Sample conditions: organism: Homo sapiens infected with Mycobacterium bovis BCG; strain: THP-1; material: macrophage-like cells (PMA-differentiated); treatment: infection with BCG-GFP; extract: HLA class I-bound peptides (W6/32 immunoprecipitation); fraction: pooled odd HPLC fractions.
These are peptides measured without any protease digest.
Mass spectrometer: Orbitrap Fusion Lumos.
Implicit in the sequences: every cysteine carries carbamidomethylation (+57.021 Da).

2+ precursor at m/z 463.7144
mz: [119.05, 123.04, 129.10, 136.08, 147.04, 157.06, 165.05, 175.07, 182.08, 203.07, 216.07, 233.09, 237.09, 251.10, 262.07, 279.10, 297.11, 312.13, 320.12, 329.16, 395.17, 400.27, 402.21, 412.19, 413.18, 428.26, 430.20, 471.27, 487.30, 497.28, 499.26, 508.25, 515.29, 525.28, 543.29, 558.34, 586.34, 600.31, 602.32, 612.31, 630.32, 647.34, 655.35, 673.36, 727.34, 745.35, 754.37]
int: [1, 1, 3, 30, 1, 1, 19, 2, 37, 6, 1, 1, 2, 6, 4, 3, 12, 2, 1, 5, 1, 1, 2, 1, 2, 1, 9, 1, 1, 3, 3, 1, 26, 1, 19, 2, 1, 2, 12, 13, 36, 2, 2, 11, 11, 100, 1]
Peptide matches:
- DGRTLSDY 99%
Modifications: none
Calculated monoisotopic mass: 925.4141 Da
Precursor mass error: +0.1 ppm
Bonds covered: 6 of 7
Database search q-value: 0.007
Neutral mass: 925.414 Da
Assignments:
imm Y: 136.08
int SD-CO: 175.07
y1: 182.08
int SD: 203.07
y2-H2O: 279.10
y2: 297.11
b3-NH3: 312.13
b3: 329.16
a4: 402.21
b4-H2O: 412.19
b4-NH3: 413.18
int GRTL: 428.26
b4: 430.20
a5: 515.29
b5-H2O: 525.28
b5: 543.29
a6: 602.32
b6-H2O: 612.31
b6: 630.32
b7-H2O: 727.34
b7: 745.35
y6: 754.37